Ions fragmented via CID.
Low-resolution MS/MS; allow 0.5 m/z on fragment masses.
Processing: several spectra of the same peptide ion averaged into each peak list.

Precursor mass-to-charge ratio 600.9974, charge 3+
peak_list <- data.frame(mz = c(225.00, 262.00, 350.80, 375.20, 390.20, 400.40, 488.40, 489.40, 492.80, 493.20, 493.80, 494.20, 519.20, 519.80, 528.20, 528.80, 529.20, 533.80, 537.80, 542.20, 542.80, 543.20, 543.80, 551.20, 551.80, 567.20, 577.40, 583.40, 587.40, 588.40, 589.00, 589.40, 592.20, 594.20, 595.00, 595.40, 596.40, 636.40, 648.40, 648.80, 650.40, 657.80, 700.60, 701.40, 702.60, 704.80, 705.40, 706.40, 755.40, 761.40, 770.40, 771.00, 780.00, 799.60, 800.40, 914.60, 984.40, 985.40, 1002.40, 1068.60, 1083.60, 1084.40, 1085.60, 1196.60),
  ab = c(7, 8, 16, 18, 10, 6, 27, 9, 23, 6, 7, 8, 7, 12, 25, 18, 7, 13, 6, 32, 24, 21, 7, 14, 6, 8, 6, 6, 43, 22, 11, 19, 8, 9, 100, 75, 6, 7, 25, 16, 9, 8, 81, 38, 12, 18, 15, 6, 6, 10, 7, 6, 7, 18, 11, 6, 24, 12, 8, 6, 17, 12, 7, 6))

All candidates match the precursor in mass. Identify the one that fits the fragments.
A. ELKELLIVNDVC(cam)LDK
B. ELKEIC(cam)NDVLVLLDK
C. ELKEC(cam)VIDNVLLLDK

Candidate B: ELKEIC(cam)NDVLVLLDK.

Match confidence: near certain
Fragment assignments: y3 375.20, y4 488.40, y5 587.40, y6 700.60, y6²⁺ 350.80, y7 799.60, y7²⁺ 400.40, y8 914.60, y10²⁺ 595.00, y13²⁺ 780.00, b8 1002.40, b9²⁺ 551.20, b13²⁺ 770.40, b6-H2O 755.40, b8-H2O²⁺ 492.80, b9-H2O 1083.60, b9-H2O²⁺ 542.20, b10-H2O 1196.60, b11-H2O²⁺ 648.40, y4 13C 489.40, y5 13C 588.40, y6 13C 701.40, y7 13C 800.40, b9-H2O 13C 1084.40